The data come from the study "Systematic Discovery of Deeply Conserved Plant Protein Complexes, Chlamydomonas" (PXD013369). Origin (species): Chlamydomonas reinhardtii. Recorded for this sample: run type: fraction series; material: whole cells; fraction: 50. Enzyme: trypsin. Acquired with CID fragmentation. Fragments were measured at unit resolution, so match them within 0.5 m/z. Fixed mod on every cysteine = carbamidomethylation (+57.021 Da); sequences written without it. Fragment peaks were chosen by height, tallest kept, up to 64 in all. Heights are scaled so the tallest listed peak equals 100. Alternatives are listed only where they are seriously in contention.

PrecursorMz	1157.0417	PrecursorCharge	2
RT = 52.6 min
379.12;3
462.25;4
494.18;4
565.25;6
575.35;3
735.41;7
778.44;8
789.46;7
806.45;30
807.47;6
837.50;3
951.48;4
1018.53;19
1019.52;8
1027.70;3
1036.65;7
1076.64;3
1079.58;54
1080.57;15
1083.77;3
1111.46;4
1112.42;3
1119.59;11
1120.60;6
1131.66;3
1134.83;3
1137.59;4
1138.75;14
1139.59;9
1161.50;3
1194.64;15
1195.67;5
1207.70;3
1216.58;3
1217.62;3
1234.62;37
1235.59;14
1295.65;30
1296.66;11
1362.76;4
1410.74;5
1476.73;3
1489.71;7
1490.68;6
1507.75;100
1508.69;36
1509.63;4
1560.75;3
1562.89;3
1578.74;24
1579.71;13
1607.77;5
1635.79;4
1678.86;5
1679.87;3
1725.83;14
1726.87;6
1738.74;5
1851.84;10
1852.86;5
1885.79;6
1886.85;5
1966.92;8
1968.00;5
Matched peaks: y4 462.25, y5 +I 575.35, y7 +MM 837.50, y8 +N 951.48, y10 +GA 1079.58, y11 +N[Deamidated] 1194.64, y12 +T 1295.65, y13 +D 1410.74, y14 +P 1507.75, y15 +A 1578.74, y16 +F 1725.83, y17 +C 1885.79, y18²⁺ +W 1036.65, b5 735.41, b6 +A 806.45, b8 +PD 1018.53, b9 +T 1119.59, b10 +N[Deamidated] 1234.62, b12 +GA 1362.76, b13 +N 1476.73, b14 +M 1607.77, b15 +M 1738.74, b16 +I 1851.84, b17 +D 1966.92, y14-H2O 1489.71, y15-H2O 1560.75, b6-NH3 789.46, b10-H2O 1216.58, a6 778.44, b6 M+1 807.47, b8 M+1 1019.52, y10 M+1 1080.57, b9 M+1 1120.60, y11 M+1 1195.67, b10 M+1 1235.59, y12 M+1 1296.66, y14 M+1 1508.69, y15 M+1 1579.71, y16 M+1 1726.87, b16 M+1 1852.86, y17 M+1 1886.85, b17 M+1 1968.00
First choice: KIWCFAPDTN[Deamidated]GANMMIDVTK (prob. 99%)
Modifications: deamidation on N10
Chemical formula: C101H157N25O31S3
Mass error: +2.1 ppm
Intensity explained: 86%
Organism: Chlamydomonas reinhardtii
Neutral mass: 2312.069 Da
Order taken from the database: K1-I2, G11-A12, V18-K20